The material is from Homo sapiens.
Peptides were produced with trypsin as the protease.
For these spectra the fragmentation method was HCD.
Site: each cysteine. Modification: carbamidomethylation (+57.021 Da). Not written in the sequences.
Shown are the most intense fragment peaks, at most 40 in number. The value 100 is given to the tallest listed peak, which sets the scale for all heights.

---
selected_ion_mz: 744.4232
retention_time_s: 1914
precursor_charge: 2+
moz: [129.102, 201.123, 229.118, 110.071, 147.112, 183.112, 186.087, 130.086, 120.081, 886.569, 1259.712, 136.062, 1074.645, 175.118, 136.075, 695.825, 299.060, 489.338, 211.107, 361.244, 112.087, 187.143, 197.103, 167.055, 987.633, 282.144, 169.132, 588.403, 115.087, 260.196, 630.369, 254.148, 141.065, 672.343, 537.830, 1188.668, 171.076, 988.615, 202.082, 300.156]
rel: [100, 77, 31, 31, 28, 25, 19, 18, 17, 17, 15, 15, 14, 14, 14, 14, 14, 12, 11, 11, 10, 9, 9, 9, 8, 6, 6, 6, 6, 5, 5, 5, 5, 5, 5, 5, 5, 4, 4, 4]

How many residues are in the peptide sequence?
14 residues long.

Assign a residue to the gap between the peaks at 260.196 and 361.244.
For a gap of 101.048, the match is threonine (T), with residue mass 101.048.

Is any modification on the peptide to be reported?
None.

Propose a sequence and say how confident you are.
#1 EVANSTANLVKTIK | 99%

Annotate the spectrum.
- 129.102: y1-H2O
- 130.086: y1-NH3
- 147.112: y1
- 186.087: internal AN
- 201.123: a2
- 202.082: internal NS
- 211.107: b2-H2O
- 229.118: b2
- 260.196: y2
- 282.144: b3-H2O
- 300.156: b3
- 361.244: y3
- 489.338: y4
- 537.830: y10++
- 588.403: y5
- 630.369: y12++
- 886.569: y8
- 1074.645: y10